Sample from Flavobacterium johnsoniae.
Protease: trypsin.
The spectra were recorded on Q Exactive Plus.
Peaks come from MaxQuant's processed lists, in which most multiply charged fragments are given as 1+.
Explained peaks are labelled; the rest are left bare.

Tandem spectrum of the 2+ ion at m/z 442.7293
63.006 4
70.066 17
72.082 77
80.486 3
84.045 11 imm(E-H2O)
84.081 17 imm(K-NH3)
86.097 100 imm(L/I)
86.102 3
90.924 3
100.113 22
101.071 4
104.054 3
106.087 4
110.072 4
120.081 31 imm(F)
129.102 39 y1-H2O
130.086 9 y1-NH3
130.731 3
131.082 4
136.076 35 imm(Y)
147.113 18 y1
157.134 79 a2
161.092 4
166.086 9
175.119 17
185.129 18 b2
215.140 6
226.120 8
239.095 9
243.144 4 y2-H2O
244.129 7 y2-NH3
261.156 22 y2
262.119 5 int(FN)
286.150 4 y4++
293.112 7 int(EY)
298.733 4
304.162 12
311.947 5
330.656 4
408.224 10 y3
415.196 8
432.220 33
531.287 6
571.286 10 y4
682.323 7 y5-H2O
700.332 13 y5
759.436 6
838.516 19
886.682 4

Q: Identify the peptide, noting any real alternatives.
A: {"AIEYFNK": "99%"}

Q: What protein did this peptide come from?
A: Tetratricopeptide repeat-containing protein (SAMN05444388_1117, A0A1M5T6F1), residues 531 to 537.

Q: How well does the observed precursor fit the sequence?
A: The theoretical value, m/z 442.7293, yields a relative error of +0.1 ppm.

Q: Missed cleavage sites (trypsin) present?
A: None were missed.